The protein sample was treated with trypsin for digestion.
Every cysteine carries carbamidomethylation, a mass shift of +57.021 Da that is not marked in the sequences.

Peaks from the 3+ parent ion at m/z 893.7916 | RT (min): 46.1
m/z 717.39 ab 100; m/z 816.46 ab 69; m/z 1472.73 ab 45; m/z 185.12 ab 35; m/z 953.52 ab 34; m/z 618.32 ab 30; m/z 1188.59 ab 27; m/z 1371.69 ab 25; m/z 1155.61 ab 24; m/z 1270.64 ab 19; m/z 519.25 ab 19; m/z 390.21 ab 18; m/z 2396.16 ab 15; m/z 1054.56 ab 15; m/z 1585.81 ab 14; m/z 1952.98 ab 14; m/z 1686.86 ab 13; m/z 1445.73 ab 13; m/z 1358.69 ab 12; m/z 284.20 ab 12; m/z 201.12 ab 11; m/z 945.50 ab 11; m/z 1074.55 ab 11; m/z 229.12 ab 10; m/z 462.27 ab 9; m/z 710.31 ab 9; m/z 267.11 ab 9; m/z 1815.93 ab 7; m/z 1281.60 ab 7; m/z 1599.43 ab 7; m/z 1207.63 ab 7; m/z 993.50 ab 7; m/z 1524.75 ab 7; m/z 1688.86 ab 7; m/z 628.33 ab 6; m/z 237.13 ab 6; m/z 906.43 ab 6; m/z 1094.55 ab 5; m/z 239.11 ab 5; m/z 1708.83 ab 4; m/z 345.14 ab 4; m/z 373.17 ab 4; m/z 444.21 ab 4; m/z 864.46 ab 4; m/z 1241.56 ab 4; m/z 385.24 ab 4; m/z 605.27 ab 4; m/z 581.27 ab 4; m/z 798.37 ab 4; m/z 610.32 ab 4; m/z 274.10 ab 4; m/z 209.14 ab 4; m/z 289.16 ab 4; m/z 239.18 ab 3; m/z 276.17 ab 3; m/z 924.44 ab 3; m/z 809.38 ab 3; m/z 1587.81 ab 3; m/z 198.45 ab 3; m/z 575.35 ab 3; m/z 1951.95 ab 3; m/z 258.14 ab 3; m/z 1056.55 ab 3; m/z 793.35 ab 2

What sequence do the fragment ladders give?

Precursor at m/z 893.7916 and 3+, hence neutral mass 2678.353 Da.

In the y series, reading runs from the C-terminus and begins at water plus a proton (19.018):
y(n) 289.16: +270.14 = tentatively N + R, order unknown
y(n) 390.21: +101.05 = T
y(n) 519.25: +129.04 = E
y(n) 618.32: +99.07 = V
y(n) 717.39: +99.07 = V
y(n) 816.46: +99.07 = V
y(n) 953.52: +137.06 = H
y(n) 1054.56: +101.04 = T
y(n) 1155.61: +101.05 = T
y(n) 1270.64: +115.03 = D
y(n) 1371.69: +101.05 = T
y(n) 1472.73: +101.04 = T
y(n) 1585.81: +113.08 = L/I
y(n) 1686.86: +101.05 = T
y(n) 1952.98: +266.12 = tentatively E + H, order unknown
The last y ion falls 726.38 short of MH+, which corresponds to a gap of unknown composition

b-ion series, N-terminus onward, starting at 1.007 (a proton):
b(n) 284.20: +283.19 = a gap of unknown composition
b(n) 385.24: +101.04 = T
b(n) 628.33: +243.09 = tentatively D + Q, or E + N, or G + W, order unknown
b(n) 864.46: +236.13 = tentatively H + V, order unknown
b(n) 993.50: +129.04 = E
b(n) 1094.55: +101.05 = T
b(n) 1207.63: +113.08 = L/I
b(n) 1524.75: +317.12 = tentatively M + W, order unknown

Joining the ladders at b 628.33 and y 1952.98: 99.06 = V
Joining the ladders at b 864.46 and y 1952.98: 137.07 = H

Partial sequence: [gap 283.19]T[gap 243.09]VHETLTTDTTHVVVET[gap 270.14]. Mass does not tell L from I, so L stands for either.

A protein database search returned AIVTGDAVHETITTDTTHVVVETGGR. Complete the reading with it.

The gap of 283.19 is AIV, calculated 283.190.
The gap of 243.09 is GDA, calculated 243.086.
The gap of 270.14 is GGR, calculated 270.144.
Its calculated mass is 2678.351 Da, and the precursor gives 2678.353.

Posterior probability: 0.99
Fragment assignments: 201.12 is internal VT, 209.14 is internal VH-CO, 237.13 is internal VH, 239.11 is internal TH, 258.14 is internal VTG, 267.11 is internal HE, 274.10 is internal TGD, 284.20 is b3, 289.16 is y3, 345.14 is internal TGDA, 373.17 is internal VTGD, 385.24 is b4, 390.21 is y4, 519.25 is y5, 610.32 is b7-H2O, 618.32 is y6, 628.33 is b7, 717.39 is y7, 816.46 is y8, 864.46 is b9, 953.52 is y9, 993.50 is b10, 1054.56 is y10, 1094.55 is b11, 1155.61 is y11, 1207.63 is b12, 1270.64 is y12, 1371.69 is y13, 1472.73 is y14, 1524.75 is b15, 1585.81 is y15, 1686.86 is y16, 1708.83 is b17-H2O, 1952.98 is y18, 2396.16 is y23
Likely co-fragmented peptide: VEISGLNEQNQISVTR (2+, m/z 893.97): 229.12 is b2, 276.17 is y2, 462.27 is y4, 575.35 is y5, 945.50 is y8, 1074.55 is y9, 1188.59 is y10, 1358.69 is y12, 1445.73 is y13